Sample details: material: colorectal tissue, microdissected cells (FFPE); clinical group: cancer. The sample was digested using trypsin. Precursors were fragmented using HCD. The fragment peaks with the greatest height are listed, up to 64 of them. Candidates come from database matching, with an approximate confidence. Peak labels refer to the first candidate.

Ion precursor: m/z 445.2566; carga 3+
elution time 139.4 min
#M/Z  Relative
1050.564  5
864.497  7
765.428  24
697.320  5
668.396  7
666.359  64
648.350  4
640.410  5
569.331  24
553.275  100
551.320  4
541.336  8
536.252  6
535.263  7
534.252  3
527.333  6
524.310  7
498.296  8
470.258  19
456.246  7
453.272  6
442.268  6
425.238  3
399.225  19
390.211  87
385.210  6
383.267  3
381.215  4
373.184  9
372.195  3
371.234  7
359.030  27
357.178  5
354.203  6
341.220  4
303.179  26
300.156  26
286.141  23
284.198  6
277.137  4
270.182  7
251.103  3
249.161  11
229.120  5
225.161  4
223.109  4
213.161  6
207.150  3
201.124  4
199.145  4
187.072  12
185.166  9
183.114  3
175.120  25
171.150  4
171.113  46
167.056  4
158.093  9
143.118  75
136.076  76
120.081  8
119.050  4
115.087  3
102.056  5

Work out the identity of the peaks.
{"y1": 175.120, "y3": 303.179, "y4": 390.211, "y5": 553.275, "y6": 666.359, "y7": 765.428, "y8": 864.497, "y10": 1050.564, "b2": 171.113, "b3": 284.198, "b4": 341.220, "b5": 470.258, "b6": 569.331, "b7": 668.396, "y1-NH3": 158.093, "y4-NH3": 373.184, "y5-H2O": 535.263, "y5-NH3": 536.252, "y6-H2O": 648.350, "b6-H2O": 551.320, "a2": 143.118, "a5": 442.268, "a6": 541.336, "a7": 640.410, "internal-VV-CO": 171.150, "internal-VL-CO": 185.166, "internal-GE": 187.072, "internal-VV": 199.145, "internal-EV-CO": 201.124, "internal-VL": 213.161, "internal-YS-CO": 223.109, "internal-EV": 229.120, "internal-YS": 251.103, "internal-VLG": 270.182, "internal-GEV": 286.141, "internal-LGE": 300.156, "internal-GEVV": 385.210, "internal-VLGE": 399.225, "imm E": 102.056, "imm Y": 136.076}

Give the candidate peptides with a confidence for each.
1. AVLGEVVLYSGAR, 99%